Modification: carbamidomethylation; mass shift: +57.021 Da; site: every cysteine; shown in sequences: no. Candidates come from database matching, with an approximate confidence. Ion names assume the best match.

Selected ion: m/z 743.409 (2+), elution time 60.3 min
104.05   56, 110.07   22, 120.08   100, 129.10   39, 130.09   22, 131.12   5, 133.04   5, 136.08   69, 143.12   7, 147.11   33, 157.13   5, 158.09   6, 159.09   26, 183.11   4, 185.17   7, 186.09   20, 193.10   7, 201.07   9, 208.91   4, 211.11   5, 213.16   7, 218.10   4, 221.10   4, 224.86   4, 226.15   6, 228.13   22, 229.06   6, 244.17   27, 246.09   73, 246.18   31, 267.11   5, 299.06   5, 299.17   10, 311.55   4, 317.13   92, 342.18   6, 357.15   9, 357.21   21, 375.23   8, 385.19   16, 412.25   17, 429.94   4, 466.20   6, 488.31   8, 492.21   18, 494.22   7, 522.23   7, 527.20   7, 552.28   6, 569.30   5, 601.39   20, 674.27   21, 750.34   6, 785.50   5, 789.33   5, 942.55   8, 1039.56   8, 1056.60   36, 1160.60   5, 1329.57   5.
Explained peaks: 147.11 (y1 +K), 246.18 (y2 +V), 375.23 (y3 +E), 488.31 (y4 +I), 601.39 (y5 +L), 942.55 (y8 +NQV), 1056.60 (y9 +N), 246.09 (b2 +MN), 317.13 (b3 +A), 129.10 (y1-H2O), 130.09 (y1-NH3), 357.21 (y3-H2O), 229.06 (b2-NH3), 218.10 (a2), 158.09 (NA-CO internal), 185.17 (VL-CO internal), 186.09 (NA internal), 213.16 (VL internal), 228.13 (IN internal), 299.17 (NAI internal), 342.18 (INN internal), 357.15 (NNQ internal), 104.05 (M immonium)
Sequences that fit:
  MNAINNQVLIEVK | near certain
Modifications: none | Molecular formula: C64H112N18O20S | Calculated monoisotopic mass: 1484.8021 Da | Neutral mass: 1484.803 Da | Residues whose order the peaks leave open: M1-N2, N6-V8

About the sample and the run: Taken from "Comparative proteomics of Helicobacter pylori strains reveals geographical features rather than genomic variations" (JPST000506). Experimental condition: organism: Helicobacter pylori. The digestion used trypsin.